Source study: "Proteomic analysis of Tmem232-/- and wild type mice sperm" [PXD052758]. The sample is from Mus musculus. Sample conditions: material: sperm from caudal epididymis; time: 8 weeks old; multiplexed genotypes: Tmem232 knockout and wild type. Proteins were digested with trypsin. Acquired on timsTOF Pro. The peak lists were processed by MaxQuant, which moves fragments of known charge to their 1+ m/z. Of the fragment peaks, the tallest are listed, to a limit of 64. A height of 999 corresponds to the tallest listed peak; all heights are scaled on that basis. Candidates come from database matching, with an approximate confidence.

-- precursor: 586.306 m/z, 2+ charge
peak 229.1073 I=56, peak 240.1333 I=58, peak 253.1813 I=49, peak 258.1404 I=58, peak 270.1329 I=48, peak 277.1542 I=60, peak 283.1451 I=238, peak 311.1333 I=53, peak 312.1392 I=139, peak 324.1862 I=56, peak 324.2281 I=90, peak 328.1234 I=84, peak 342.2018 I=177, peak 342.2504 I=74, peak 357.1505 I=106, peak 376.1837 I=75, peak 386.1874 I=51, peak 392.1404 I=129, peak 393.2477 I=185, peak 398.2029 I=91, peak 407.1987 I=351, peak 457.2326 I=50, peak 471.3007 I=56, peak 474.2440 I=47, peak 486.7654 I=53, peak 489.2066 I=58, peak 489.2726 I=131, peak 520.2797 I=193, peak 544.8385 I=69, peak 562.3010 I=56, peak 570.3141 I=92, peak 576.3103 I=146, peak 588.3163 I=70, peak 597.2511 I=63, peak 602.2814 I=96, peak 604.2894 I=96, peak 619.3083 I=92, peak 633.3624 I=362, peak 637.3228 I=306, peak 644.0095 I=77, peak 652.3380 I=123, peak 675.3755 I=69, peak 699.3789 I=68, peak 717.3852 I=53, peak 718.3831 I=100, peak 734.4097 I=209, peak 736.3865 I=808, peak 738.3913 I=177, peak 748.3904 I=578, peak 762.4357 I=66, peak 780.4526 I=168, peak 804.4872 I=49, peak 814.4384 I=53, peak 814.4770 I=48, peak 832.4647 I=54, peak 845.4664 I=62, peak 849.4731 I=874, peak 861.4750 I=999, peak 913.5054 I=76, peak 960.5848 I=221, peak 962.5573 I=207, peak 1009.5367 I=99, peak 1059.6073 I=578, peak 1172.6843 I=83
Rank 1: YFIDLLMEK (firm, 99%)
PTMs: none
Theoretical neutral mass: 1170.5995 Da
Intensity explained: 32%
Backbone bonds with an ion: 5 of 8
Species: Mus musculus
Observed mass: 1170.597 Da
Residues whose order the peaks leave open: Y1-F2, M7-K9
Matched peaks: y7 (861.4750), y6 (748.3904), y5 (633.3624), y3 (407.1987), a2 (283.1451), y4 (520.2797), internal IDL (342.2018), internal FIDL (489.2726), b5 (652.3380), internal FID (376.1837), y2-H2O (258.1404)